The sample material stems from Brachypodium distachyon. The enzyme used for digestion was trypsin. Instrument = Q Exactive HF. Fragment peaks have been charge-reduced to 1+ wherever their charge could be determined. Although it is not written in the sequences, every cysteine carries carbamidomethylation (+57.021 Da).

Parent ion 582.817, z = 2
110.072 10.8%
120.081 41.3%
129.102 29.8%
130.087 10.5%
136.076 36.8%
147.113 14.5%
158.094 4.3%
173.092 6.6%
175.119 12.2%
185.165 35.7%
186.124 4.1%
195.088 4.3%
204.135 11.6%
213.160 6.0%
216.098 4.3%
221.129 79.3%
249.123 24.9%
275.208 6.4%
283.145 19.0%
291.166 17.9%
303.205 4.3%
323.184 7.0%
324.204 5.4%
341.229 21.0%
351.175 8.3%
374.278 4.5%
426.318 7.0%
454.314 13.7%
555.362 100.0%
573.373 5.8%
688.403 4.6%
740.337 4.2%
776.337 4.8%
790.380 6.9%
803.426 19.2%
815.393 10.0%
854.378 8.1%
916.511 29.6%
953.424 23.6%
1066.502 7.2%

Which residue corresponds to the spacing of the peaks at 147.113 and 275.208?
Difference 128.095, in line with lysine (K) (residue mass 128.095).

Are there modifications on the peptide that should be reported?
No modifications to list.

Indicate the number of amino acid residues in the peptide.
It contains 10 residues.

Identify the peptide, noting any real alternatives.
TFLDDAQVKK, 99%

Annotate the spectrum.
120.081	Imm-F
129.102	y1-18
130.087	y1-17
147.113	y1
221.129	a2
249.123	b2
275.208	y2
374.278	y3
573.373	y5
688.403	y6
803.426	y7
916.511	y8